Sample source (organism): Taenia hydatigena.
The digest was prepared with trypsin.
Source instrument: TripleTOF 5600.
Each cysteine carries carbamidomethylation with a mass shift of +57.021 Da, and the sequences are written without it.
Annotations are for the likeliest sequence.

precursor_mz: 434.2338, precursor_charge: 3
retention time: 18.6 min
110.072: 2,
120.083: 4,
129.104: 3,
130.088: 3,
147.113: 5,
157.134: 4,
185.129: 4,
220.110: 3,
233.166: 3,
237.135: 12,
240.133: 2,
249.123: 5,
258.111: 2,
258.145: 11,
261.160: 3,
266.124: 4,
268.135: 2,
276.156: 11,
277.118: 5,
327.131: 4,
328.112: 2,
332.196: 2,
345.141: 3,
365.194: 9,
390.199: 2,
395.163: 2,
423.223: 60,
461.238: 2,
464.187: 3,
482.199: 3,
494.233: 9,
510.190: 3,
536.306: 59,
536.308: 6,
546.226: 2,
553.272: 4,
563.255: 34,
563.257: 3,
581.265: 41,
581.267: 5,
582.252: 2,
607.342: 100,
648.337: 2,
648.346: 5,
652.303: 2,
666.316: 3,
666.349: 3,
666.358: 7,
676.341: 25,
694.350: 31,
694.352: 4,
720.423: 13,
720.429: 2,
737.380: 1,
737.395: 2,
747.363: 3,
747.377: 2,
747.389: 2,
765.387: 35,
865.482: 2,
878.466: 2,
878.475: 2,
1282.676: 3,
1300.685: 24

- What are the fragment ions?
  y1 +K 147.113 | y2 +E 276.156 | y3 +F 423.223 | y4 +I 536.308 | y5 +A 607.342 | y6 +L 720.429 | b2 +VH 237.135 | b3 +Q 365.194 | b4 +E 494.233 | b5 +S 581.267 | b6 +L 694.352 | b7 +A 765.387 | b8 +I 878.475 | y1-H2O 129.104 | y1-NH3 130.088 | y2-H2O 258.145 | b5-H2O 563.257 | b6-H2O 676.341 | b7-H2O 747.377 | a5 553.272 | a6 666.358 | a7 737.395 | parent 1300.685 | internal LA-CO 157.134 | internal LA 185.129 | internal IF-CO 233.166 | internal FE-CO 249.123 | internal QE 258.111 | internal IF 261.160 | internal HQ 266.124 | internal FE 277.118 | internal QES-H2O 327.131 | internal AIF 332.196 | internal QES 345.141 | internal AIFE 461.238 | internal HQES 482.199 | immonium H 110.072 | immonium F 120.083

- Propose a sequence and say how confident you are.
  VHQESLAIFEK - confident

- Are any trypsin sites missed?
  There are none.

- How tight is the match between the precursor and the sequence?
  The error is -2.1 ppm, given a calculated m/z of 434.2347.

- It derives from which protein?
  Hydatid disease diagnostic antigen P-29 (TcWFU_010248, A0ABR4Q6I6, Taenia crassiceps), residues 192 to 202 (not unique: other genes encoding it, 2).